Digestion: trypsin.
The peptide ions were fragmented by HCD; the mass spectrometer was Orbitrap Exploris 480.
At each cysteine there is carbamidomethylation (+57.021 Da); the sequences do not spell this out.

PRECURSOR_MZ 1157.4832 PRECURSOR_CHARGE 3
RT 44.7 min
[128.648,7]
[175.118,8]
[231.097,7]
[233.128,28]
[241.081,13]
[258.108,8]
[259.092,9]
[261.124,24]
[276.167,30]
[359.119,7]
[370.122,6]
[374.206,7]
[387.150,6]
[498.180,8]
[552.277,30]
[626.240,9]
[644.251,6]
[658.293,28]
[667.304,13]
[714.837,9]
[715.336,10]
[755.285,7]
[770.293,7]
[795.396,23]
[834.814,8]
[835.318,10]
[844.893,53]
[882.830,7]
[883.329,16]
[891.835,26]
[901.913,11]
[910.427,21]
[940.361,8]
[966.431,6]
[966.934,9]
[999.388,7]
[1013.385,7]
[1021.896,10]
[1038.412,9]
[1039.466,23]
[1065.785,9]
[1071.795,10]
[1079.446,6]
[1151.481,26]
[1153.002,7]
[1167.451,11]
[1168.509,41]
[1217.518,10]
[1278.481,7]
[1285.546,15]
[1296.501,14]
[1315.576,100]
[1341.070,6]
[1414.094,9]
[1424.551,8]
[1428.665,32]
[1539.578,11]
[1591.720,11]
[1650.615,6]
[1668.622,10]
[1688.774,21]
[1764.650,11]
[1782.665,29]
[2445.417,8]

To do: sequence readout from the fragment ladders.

The precursor's neutral mass is 3469.428 Da, given m/z 1157.4832 and charge 3+.

Take water plus a proton (19.018) as the start and read the y series from the C-terminus:
y1 175.118: +156.100 = R
y2 276.167: +101.049 = T
y4 552.277: +276.110 = tentatively E + F, order unknown
y5 667.304: +115.027 = D
y6 795.396: +128.092 = K
y7 910.427: +115.031 = D
y8 1039.466: +129.039 = E
y9 1168.509: +129.043 = E
y10 1315.576: +147.067 = F
y11 1428.665: +113.089 = L/I
y12 1591.720: +163.055 = Y
y13 1688.774: +97.054 = P
MH+ - last y ion: 1781.66 = residues not identified by this step

b series (read from the N-terminus; start 1.007, a proton):
b2 259.092: +258.085 = possibly E + E
b? 644.251: +385.159 = residues not identified by this step
b? 1038.412: +394.161 = residues not identified by this step
b? 1167.451: +129.039 = E
b? 1296.501: +129.050 = E
b? 1424.551: +128.050 = Q
b? 1539.578: +115.027 = D
b? 1668.622: +129.044 = E
b? 1782.665: +114.043 = N

Reading, N- to C-terminus: [258.085 Da][385.159 Da][394.161 Da]EEQDENPYLFEEDKD[276.110 Da]TR (unresolved stretches are given as masses). L = Leu or Ile.

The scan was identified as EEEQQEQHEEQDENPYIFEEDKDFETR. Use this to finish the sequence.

258.085: EE, 258.085 by calculation
385.159: EQQ, 385.160 by calculation
394.161: EQH, 394.160 by calculation
276.110: FE, 276.111 by calculation
Total: 3469.434 Da calculated, 3469.428 Da from the precursor.

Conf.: 0.99
Annotated peaks: y1 175.118; y2 276.167; y4 552.277; y5 667.304; y6 795.396; y7 910.427; y8 1039.466; y9 1168.509; y10 1315.576; y10(2+) 658.293; y11 1428.665; y11(2+) 714.837; y12 1591.720; y13 1688.774; y13(2+) 844.893; y14(2+) 901.913; y15(2+) 966.431; y20(2+) 1285.546; y22(2+) 1414.094; b2 259.092; b5 644.251; b8 1038.412; b9 1167.451; b10 1296.501; b11 1424.551; b12 1539.578; b12(2+) 770.293; b13 1668.622; b13(2+) 834.814; b14 1782.665; b14(2+) 891.835; b15(2+) 940.361; b16(2+) 1021.896; y21-NH3(2+) 1341.070; b2-H2O 241.081; b3-H2O 370.122; b4-H2O 498.180; b5-H2O 626.240; b6-H2O 755.285; b10-H2O 1278.481; b13-H2O 1650.615; b14-H2O 1764.650; b14-H2O(2+) 882.830; b16-NH3(2+) 1013.385; a2 231.097; p-H2O(3+) 1151.481; int PY-CO 233.128; int EQ 258.108; int PY 261.124; int DEN 359.119; int PYI 374.206; int EEQ 387.150; y11(2+) 13C 715.336; b13(2+) 13C 835.318; y15(2+) 13C 966.934